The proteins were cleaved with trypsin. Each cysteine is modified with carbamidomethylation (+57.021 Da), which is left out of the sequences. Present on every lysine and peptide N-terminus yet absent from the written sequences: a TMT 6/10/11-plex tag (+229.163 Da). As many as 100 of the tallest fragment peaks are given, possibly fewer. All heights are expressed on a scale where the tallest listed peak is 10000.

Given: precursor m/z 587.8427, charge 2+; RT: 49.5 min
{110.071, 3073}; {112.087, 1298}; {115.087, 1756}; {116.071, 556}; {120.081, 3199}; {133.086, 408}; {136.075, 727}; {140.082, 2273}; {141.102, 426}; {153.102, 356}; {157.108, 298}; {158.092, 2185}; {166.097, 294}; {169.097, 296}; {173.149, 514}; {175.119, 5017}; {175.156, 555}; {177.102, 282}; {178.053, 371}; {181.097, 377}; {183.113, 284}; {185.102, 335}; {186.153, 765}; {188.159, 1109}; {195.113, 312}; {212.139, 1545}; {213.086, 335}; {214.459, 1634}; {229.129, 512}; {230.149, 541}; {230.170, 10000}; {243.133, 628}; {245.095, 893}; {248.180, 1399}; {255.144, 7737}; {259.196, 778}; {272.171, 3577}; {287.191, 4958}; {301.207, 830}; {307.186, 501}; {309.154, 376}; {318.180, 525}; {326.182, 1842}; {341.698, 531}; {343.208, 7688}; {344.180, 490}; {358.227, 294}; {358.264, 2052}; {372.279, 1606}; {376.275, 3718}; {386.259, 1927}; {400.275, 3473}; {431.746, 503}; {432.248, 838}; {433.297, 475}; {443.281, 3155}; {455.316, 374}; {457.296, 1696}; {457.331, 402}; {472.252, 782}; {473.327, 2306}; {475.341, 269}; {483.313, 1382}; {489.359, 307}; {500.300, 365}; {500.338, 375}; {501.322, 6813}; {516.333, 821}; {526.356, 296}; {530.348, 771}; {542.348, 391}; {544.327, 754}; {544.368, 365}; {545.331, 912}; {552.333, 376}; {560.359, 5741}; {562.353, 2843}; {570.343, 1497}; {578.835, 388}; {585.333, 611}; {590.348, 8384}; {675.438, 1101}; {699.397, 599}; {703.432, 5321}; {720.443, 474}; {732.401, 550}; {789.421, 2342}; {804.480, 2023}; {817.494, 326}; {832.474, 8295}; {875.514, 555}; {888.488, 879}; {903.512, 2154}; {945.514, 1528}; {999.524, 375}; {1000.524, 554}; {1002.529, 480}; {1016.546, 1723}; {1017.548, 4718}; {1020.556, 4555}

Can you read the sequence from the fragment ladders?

The precursor at m/z 587.8427 with charge 2+ has a neutral mass of 1173.671 Da.

y ions read from the C-terminal end; the starting point is water plus a proton (19.018):
y1 175.119: +156.101 = R
y2 272.171: +97.052 = P
y3 343.208: +71.037 = A
y4 472.252: +129.044 = E
y5 585.333: +113.081 = L/I
y6 732.401: +147.068 = F
y7 789.421: +57.020 = G
y8 888.488: +99.067 = V
Spacing between the final y ion and MH+: 286.19 = G with the terminal +229.16

Starting from a proton (1.007), the b series reads from the N-terminus:
b1 287.191: +286.184 = G with the terminal +229.16
b2 386.259: +99.068 = V
b3 443.281: +57.022 = G
b4 590.348: +147.067 = F
b5 703.432: +113.084 = L/I
b6 832.474: +129.042 = E
b7 903.512: +71.038 = A
Last b ion to MH+ minus water: 253.16 = a gap that may be P + R (this step gives no order)

Result: GVGFLEAPR, 1173.671 Da (calculated). Note that the steps do not separate L from I.

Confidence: 99%
Marked peaks:
175.119 → y_1+
272.171 → y_2+
343.208 → y_3+
472.252 → y_4+
585.333 → y_5+
732.401 → y_6+
789.421 → y_7+
888.488 → y_8+
287.191 → b_1+
386.259 → b_2+
443.281 → b_3+
590.348 → b_4+
703.432 → b_5+
832.474 → b_6+
903.512 → b_7+
157.108 → y_1-H2O+
158.092 → y_1-NH3+
255.144 → y_2-NH3+
326.182 → y_3-NH3+
259.196 → a_1+
358.264 → a_2+
562.353 → a_4+
675.438 → a_5+
804.480 → a_6+
875.514 → a_7+
578.835 → p-H2O++
141.102 → internal AP-CO
169.097 → internal AP
243.133 → internal LE
318.180 → internal GFL
112.087 → Imm-R-NH3
120.081 → Imm-F
230.170 → whole tag